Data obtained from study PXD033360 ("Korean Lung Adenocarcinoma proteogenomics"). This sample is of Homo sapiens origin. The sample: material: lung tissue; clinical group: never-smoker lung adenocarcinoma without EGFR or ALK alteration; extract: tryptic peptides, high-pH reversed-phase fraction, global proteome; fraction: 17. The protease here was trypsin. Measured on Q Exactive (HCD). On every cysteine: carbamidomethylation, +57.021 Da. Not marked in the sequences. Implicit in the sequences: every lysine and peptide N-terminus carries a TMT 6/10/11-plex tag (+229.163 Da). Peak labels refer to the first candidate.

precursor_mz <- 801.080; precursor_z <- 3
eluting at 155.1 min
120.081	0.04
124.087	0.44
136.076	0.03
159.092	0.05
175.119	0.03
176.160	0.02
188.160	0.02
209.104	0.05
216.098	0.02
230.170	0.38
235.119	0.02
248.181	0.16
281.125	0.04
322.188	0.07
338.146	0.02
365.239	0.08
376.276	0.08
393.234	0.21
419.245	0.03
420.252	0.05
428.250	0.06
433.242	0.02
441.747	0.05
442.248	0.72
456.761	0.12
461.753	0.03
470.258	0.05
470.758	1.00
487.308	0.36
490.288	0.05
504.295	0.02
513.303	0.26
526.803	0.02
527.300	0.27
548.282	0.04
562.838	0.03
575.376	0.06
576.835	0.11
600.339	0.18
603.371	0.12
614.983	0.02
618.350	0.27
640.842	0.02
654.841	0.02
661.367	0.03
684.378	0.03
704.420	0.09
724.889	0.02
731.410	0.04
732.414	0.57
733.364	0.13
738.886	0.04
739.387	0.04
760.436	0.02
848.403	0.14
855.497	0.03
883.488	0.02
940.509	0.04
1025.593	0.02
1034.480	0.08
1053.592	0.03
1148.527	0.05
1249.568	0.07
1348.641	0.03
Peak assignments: 136.076 immonium Y, 159.092 immonium W, 230.170 cleaved tag, 365.239 a1, 376.276 y1, 393.234 b1, 487.308 y2, 490.288 b2, 575.376 a3, 576.835 b8++, 600.339 y3-H2O, 603.371 b3, 618.350 y3, 684.378 b10++, 704.420 a4, 732.414 b4, 848.403 y5, 1034.480 y6, 1148.527 y7, 1249.568 y8
ID: YPIEHGIITNWDDME(-h2o)K - fairly confident
Modifications: dehydration on E15 | Cleavages seen: 11 of 15